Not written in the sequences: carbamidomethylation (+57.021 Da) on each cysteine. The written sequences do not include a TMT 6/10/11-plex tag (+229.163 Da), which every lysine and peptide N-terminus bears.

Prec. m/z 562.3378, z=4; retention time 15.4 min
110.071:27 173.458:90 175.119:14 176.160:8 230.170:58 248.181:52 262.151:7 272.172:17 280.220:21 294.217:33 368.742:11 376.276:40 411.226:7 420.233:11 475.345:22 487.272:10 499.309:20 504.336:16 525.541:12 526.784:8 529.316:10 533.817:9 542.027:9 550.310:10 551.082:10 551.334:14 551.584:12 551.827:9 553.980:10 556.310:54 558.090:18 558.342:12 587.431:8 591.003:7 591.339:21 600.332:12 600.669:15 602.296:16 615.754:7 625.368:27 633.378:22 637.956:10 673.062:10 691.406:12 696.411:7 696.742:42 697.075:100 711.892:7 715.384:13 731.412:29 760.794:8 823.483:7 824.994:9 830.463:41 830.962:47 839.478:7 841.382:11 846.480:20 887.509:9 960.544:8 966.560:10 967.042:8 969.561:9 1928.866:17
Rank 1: KPTPDKCAADVK (95%)
PTMs: only the fixed ones; Calculated mass: 2245.3276 Da; Precursor mass error: -2.4 ppm; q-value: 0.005; Source protein: Pyridoxal phosphate homeostasis protein (PLPBP, O94903); Species: Homo sapiens; Measured neutral mass: 2245.322 Da; Stretches of unproven order: P2-T3, P4-D5, K6-A8, A9-D10
Interpreted peaks: 230.170 is intact tag, 294.217 is b1++, 376.276 is y1, 475.345 is y2, 499.309 is b5++, 529.316 is b8+++, 553.980 is y11+++, 558.090 is p-NH3++++, 558.342 is p-NH3++++ isotope, 587.431 is b1, 591.339 is b10+++, 625.368 is y7++, 731.412 is y9++, 830.463 is y11++, 830.962 is y11++ isotope

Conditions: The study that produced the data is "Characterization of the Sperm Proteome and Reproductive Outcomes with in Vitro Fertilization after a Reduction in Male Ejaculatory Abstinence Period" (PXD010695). Material from Homo sapiens was analysed. Recorded for this sample: material: sperm from semen; clinical group: normal. The digest was prepared with trypsin. The peptide ions were fragmented by HCD; the mass spectrometer was Orbitrap Fusion.